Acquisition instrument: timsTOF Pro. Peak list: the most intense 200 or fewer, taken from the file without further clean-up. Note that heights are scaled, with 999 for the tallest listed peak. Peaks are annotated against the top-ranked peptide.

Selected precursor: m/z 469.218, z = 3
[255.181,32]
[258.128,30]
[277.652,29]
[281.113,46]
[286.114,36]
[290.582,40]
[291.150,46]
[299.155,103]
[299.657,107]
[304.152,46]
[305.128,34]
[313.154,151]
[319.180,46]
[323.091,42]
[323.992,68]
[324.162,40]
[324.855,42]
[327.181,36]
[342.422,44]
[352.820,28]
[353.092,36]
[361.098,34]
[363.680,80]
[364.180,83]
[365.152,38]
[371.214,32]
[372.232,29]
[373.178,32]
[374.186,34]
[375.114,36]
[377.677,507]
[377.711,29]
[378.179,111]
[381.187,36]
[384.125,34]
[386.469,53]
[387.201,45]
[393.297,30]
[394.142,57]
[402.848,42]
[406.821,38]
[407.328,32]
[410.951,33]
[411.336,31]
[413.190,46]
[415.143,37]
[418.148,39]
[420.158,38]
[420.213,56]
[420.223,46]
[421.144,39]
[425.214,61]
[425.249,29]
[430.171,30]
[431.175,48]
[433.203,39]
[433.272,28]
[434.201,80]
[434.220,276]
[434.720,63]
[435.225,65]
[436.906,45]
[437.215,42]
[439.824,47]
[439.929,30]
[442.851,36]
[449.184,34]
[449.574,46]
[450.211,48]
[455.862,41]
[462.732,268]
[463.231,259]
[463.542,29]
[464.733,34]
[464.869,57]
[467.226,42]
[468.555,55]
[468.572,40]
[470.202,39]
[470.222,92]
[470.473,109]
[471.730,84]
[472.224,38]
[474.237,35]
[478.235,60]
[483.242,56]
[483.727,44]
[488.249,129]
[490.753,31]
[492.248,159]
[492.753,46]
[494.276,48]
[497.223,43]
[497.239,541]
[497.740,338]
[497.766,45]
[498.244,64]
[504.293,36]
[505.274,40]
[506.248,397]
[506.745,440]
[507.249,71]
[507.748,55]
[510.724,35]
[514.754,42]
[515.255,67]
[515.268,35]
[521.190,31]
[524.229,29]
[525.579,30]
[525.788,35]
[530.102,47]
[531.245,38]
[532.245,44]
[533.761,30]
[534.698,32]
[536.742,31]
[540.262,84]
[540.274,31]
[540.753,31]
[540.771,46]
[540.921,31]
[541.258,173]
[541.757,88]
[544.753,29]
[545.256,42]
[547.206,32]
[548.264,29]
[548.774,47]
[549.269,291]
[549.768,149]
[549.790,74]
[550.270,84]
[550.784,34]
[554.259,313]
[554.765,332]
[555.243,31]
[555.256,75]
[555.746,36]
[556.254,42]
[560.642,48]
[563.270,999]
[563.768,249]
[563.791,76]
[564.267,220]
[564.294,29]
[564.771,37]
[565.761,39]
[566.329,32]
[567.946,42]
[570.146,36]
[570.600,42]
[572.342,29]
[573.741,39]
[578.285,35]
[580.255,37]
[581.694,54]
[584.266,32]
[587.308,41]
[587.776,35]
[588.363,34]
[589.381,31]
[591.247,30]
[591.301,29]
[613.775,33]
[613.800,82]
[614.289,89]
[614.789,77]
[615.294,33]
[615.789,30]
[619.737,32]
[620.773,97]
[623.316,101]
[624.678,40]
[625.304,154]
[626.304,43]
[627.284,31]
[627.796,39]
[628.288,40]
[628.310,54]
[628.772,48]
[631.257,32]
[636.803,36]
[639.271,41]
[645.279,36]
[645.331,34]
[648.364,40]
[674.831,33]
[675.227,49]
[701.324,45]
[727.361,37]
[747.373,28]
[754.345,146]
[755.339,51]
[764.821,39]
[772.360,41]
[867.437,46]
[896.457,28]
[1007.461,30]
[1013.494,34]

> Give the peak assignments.
563.270 is b10++, 497.239 is b9-H2O++, 377.677 is b6++, 506.745 is b9++ 13C, 506.248 is b9++, 497.740 is b9-H2O++ 13C, 554.765 is b10-NH3++, 554.259 is b10-H2O++, 434.220 is b7++, 462.732 is b8++, 463.231 is b8++ 13C, 563.768 is b10++ 13C, 564.267 is b10++ 13C2, 625.304 is b5, 313.154 is b5++, 754.345 is b6, 488.249 is b4, 378.179 is b6++ 13C, 507.249 is b9++ 13C2, 435.225 is b7++ 13C2, 498.244 is b9-H2O++ 13C2, 434.720 is b7++ 13C, 425.214 is b7-H2O++, 507.748 is b9++ 13C3, 281.113 is y2, 304.152 is b5-H2O++, 867.437 is b7, 387.201 is b3, 626.304 is b5 13C, 437.215 is int HELG, 628.288 is b11-NH3++, 627.796 is b11-H2O++, 564.771 is b10++ 13C3, 636.803 is b11++, 521.190 is y5-H2O, 463.542 is precursor-NH3+++

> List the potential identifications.
TRETHELGSNFD (99%)

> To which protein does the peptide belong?
Seed biotin-containing protein SBP65 (LOC101504303, A0A1S2XET4, Cicer arietinum), residues 74 to 85.